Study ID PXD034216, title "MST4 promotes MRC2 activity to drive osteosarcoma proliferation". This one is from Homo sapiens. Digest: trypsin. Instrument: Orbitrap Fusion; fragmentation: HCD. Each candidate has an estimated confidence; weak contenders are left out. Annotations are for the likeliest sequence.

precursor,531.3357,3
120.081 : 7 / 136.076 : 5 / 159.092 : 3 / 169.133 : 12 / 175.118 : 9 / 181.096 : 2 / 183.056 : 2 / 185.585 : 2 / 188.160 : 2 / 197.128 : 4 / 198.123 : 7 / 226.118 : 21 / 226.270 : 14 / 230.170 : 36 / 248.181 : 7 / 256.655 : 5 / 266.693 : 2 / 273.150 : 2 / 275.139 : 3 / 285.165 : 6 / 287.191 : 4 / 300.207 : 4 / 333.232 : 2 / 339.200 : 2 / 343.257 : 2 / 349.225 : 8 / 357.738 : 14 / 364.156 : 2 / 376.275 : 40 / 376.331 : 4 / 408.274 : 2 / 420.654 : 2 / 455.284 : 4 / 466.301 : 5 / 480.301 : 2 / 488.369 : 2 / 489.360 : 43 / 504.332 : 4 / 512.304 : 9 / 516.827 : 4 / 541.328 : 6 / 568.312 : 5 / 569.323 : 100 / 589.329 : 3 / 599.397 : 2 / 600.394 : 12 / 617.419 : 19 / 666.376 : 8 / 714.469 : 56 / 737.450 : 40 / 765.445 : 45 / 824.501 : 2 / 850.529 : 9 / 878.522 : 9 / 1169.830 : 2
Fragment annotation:
y1 +K[TMT6plex]: 376.275
y2 +L: 489.360
y3 +Q: 617.419
y4 +P: 714.469
y4(2+): 357.738
b1 +[TMT6plex]-G: 287.191
b3 +PA: 455.284
b4 +G: 512.304
b5 +G: 569.323
b6 +P: 666.376
b7 +V: 765.445
b8 +L: 878.522
y3-NH3: 600.394
y4-NH3(2+): 349.225
a5: 541.328
a7: 737.450
a8: 850.529
internal-PV-CO: 169.133
internal-PV: 197.128
internal-PQ-CO: 198.123
internal-PQ: 226.118
internal-LPQ: 339.200
cleaved tag: 230.170
Suggested sequence: [TMT6plex]-GPAGGPVLPQLK[TMT6plex] - very high, 99%
Modified residues: a TMT 6/10/11-plex tag on the N-terminus and a TMT 6/10/11-plex tag on K12 | Chemical formula: C68[13C]8H128N16[15N]2O18 | Precursor mass error: -0.7 ppm | Explained intensity: 80% | Bond coverage: 10 of 11 | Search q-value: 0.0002 | Protein's organism: Homo sapiens